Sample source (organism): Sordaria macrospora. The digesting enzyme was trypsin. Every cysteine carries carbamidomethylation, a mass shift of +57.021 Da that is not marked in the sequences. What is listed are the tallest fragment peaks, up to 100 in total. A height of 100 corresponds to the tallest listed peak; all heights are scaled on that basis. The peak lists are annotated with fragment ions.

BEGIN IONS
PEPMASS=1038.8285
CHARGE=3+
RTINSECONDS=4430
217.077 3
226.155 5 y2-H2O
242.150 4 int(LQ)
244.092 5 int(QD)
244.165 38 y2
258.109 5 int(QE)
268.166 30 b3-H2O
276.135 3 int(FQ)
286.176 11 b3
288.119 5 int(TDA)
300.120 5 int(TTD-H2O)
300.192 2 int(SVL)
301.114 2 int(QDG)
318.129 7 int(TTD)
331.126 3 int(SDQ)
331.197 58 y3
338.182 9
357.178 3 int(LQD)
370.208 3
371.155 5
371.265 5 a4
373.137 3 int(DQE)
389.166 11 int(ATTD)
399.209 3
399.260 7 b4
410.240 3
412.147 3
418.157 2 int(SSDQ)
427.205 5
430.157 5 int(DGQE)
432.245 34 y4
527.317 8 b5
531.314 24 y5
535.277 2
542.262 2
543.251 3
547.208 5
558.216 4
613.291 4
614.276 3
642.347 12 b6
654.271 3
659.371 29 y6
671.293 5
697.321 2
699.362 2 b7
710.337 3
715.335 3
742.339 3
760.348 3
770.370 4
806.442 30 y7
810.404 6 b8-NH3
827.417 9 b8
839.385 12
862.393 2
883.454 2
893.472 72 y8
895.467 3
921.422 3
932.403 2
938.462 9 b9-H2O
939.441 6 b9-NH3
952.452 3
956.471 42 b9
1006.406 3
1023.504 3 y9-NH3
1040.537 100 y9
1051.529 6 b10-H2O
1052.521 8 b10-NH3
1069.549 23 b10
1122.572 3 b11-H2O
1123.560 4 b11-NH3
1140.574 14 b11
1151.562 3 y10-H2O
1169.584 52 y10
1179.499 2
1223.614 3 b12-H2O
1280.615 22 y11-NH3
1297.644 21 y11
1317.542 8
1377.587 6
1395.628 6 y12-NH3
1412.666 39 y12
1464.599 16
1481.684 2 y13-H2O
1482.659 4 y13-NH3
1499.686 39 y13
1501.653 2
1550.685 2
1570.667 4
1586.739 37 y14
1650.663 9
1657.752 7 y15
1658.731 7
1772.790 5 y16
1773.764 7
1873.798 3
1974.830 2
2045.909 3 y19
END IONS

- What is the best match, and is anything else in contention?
  * VSVLQDGQEIATTDASSDQEFSFQVTSPK: very strong
Likely interfering peptide: FAAHWFGDNFSSWADYR (2+), giving y2 = 338.182 | b4 = 427.205 | b5 = 613.291 | b8 = 932.403 | y11 = 1317.542